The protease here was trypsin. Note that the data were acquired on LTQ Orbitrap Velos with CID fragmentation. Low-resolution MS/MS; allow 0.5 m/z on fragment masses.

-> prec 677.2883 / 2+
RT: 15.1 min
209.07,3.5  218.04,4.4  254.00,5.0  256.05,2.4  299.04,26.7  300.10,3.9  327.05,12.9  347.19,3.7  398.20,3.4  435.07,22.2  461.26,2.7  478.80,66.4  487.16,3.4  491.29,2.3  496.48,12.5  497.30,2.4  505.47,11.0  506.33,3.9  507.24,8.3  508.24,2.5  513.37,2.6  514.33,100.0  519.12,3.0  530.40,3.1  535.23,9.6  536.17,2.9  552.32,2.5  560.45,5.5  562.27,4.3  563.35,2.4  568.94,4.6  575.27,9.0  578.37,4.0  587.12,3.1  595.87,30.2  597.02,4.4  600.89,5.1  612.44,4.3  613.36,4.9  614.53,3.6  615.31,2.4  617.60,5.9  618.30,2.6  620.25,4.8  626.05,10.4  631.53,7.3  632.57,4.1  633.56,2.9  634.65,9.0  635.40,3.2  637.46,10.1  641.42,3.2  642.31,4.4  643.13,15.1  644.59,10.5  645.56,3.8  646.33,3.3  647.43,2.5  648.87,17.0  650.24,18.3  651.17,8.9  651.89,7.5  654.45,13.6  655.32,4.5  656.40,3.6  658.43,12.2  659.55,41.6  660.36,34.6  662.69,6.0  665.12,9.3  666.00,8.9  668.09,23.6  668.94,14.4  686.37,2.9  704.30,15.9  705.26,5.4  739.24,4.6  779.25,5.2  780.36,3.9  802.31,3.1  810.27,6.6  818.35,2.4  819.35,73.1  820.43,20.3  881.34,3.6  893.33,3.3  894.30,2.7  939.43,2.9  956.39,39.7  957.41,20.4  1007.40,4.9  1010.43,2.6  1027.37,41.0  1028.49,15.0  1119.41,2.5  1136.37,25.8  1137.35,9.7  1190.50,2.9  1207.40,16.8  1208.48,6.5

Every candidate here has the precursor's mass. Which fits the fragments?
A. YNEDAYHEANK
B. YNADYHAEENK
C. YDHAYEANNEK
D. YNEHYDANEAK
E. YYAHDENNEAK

The answer is E. b and y ions matched: 6 for A, 4 for B, 8 for C, 12 for D and 22 for E.

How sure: 99%
Peak identities: 218.04 = y2 | 299.04 = a2 | 327.05 = b2 | 347.19 = y3 | 398.20 = b3 | 461.26 = y4 | 478.80 = y8^2+ | 507.24 = a4 | 514.33 = y9^2+ | 535.23 = b4 | 536.17 = b4 isotope | 575.27 = y5 | 595.87 = y10^2+ | 650.24 = b5 | 651.17 = b5 isotope | 668.09 = parent-H2O^2+ | 704.30 = y6 | 705.26 = y6 isotope | 779.25 = b6 | 802.31 = y7-NH3 | 819.35 = y7 | 820.43 = y7 isotope | 893.33 = b7 | 939.43 = y8-NH3 | 956.39 = y8 | 957.41 = y8 isotope | 1007.40 = b8 | 1010.43 = y9-NH3 | 1027.37 = y9 | 1028.49 = y9 isotope | 1119.41 = b9-NH3 | 1136.37 = b9 | 1137.35 = b9 isotope | 1190.50 = y10 | 1207.40 = b10 | 1208.48 = b10 isotope